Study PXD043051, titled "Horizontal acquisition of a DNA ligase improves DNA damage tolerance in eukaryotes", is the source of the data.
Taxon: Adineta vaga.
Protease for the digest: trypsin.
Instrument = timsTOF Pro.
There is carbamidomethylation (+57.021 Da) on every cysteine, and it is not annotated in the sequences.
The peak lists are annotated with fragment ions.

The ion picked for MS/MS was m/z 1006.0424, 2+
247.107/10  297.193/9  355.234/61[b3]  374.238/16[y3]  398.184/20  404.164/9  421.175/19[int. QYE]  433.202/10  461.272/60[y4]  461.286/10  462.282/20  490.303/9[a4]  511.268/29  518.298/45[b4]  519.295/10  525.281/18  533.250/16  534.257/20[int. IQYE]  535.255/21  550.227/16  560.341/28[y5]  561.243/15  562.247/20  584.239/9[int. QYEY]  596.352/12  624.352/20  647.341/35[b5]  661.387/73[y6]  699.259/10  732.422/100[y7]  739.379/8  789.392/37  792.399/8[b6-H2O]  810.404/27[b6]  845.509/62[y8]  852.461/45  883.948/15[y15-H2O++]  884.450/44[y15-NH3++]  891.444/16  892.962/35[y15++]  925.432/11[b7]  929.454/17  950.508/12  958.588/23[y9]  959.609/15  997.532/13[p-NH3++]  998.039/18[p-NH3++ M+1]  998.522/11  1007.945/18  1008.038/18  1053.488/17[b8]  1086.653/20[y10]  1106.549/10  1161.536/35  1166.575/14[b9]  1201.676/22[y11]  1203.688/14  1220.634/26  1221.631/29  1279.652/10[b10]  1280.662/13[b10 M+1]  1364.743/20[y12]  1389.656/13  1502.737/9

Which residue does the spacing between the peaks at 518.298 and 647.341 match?
Gap: 129.043 | Match: glutamate (E) | Residue mass: 129.043

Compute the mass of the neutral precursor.
Mass (neutral) 2010.070 Da, computed as (m/z − 1.00728) × 2.

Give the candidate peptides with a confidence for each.
LIQYEYDQLLATVSNLK, probability 99%

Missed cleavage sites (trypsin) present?
No missed sites.

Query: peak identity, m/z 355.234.
Identity of m/z 355.234: b3 - the first 3 residues (LIQ), charge 1+.

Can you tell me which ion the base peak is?
The ion observed at m/z 732.422 is y7. It represents the last 7 residues (ATVSNLK), charge 1+.